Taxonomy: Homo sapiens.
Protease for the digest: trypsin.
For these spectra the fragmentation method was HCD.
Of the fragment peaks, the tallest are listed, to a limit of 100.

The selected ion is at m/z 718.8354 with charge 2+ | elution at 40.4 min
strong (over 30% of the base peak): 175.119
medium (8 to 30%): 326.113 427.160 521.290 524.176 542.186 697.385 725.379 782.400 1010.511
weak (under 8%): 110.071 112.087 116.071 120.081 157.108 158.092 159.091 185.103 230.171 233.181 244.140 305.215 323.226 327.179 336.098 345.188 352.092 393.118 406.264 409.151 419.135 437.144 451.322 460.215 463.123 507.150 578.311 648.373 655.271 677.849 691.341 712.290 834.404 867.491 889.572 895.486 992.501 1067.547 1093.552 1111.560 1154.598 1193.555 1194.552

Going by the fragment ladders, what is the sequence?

The precursor at m/z 718.8354 with charge 2+ has a neutral mass of 1435.656 Da.

In the y series, reading runs from the C-terminus and begins at water plus a proton (19.018):
y1 175.119: +156.101 = R
y2 326.113: +150.994 = C(+47.98)
y3 427.160: +101.047 = T
y4 542.186: +115.026 = D
y5 655.271: +113.085 = L/I
y6 712.290: +57.019 = G
Spacing between the final y ion and MH+: 724.37 = a stretch that the mass alone does not identify

b-ion ladder, read starting at the N-terminus, from a single proton (1.007):
b1 406.264: +405.257 = T with the terminal +304.21
b2 521.290: +115.026 = D
b3 578.311: +57.021 = G
b4 725.379: +147.068 = F
b5 782.400: +57.021 = G
b6 895.486: +113.086 = L/I
b7 1010.511: +115.025 = D
b8 1111.560: +101.049 = T
Last b ion to MH+ minus water: 307.09 = a gap that could be C(+57.02) + F

The spectrum is assigned to [TMTpro]-TDGFGIDTC[Trioxidation]R, calculated mass 1435.657 Da. Caveat: nothing in these steps tells L from I.

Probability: 0.90
Explained peaks: 175.119 (y1) | 326.113 (y2) | 427.160 (y3) | 542.186 (y4) | 655.271 (y5) | 712.290 (y6) | 406.264 (b1) | 521.290 (b2) | 578.311 (b3) | 725.379 (b4) | 782.400 (b5) | 895.486 (b6) | 1010.511 (b7) | 1111.560 (b8) | 157.108 (y1-H2O) | 158.092 (y1-NH3) | 409.151 (y3-H2O) | 524.176 (y4-H2O) | 992.501 (b7-H2O) | 1093.552 (b8-H2O) | 697.385 (a4) | 867.491 (a6) | 112.087 (imm(R-NH3)) | 120.081 (imm(F)) | 305.215 (intact tag)